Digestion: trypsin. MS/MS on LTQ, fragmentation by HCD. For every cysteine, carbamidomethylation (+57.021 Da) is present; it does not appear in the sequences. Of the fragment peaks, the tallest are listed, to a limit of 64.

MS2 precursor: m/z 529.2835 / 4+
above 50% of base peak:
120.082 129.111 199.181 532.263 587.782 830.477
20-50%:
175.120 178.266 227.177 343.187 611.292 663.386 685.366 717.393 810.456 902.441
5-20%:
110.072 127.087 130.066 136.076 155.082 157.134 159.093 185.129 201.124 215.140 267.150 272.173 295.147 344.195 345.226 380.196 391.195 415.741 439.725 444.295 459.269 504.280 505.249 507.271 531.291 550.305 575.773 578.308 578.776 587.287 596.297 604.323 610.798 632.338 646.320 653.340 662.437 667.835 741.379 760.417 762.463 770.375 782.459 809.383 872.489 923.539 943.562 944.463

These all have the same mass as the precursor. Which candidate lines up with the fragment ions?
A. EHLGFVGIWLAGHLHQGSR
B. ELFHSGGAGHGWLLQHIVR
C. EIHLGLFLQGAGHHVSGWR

Answer: C

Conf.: high
Fragment matches: 175.120 [y_1] | 505.249 [y_4] | 604.323 [y_5] | 741.379 [y_6] | 439.725 [y_7 2+] | 532.263 [y_10 2+] | 596.297 [y_11 2+] | 380.196 [b_3] | 550.305 [b_5] | 663.386 [b_6] | 810.456 [b_7] | 923.539 [b_8] | 343.187 [y_2-H2O] | 587.287 [y_5-NH3] | 587.782 [y_11-NH3 2+] | 215.140 [a_2] | 782.459 [a_7] | 110.072 [immonium H] | 120.082 [immonium F] | 159.093 [immonium W]